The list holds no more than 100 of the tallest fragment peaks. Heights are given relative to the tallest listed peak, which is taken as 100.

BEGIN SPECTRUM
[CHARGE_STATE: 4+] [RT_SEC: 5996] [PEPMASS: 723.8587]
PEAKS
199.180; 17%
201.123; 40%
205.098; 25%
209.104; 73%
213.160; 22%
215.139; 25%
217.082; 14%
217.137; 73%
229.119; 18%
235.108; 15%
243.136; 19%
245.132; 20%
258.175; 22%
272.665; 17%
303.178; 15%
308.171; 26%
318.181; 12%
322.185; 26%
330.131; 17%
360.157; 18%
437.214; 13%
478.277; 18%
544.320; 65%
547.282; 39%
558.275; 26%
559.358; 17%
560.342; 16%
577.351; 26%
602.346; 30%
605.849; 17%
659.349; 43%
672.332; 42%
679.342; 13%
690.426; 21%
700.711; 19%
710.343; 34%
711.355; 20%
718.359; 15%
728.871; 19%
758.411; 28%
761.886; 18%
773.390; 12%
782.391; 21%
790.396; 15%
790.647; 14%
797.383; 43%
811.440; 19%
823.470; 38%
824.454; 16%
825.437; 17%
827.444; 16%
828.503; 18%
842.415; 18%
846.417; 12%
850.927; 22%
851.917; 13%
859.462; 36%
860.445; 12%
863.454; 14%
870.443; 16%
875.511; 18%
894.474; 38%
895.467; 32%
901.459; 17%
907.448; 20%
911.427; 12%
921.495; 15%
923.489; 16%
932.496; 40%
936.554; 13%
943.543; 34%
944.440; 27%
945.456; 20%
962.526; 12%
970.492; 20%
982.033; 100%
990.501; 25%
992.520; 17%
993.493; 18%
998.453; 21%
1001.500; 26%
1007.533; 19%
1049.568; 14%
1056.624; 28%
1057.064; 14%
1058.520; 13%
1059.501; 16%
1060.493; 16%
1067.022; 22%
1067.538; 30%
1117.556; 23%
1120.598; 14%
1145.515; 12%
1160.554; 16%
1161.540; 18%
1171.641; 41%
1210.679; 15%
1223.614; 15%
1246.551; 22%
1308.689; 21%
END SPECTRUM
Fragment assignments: 205.098 b2+; 272.665 y5++; 318.181 b3+; 544.320 y5+; 659.349 y6+; 758.411 y7+; 773.390 y15-H2O++; 782.391 y15++; 842.415 y16-NH3++; 850.927 y16++; 859.462 y8+; 990.501 y9+; 1001.500 y19++; 1058.520 y20-NH3++; 1059.501 b20-NH3++; 1067.022 y20++; 1117.556 b21++; 1223.614 y23++
Peptide call: FGIEEALMTTVHATTATQMTVDGPSRK
Reliability: 0.90
Also possible: none
Molecular formula: C123H202N34O42S2; Calculated monoisotopic mass: 2891.4157 Da; Explained intensity: 19%; Bond coverage: 12 of 26; Measured neutral mass: 2891.406 Da; Stretches of unproven order: F1-G2, E5-L7, T9-V11, A13-Q18, G23-K27

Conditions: The origin of the sample is Maribacter sp. MAR_2009_72. The sample: strain: MAR_2009_72 (DSM 29384); material: cells; medium: HaHa_100V with 0.3 g/L casamino acids; treatment: galactose; dose: 2 g/L; time: harvest at OD600 0.25. The protease used was trypsin. These are HCD spectra acquired on Q Exactive HF.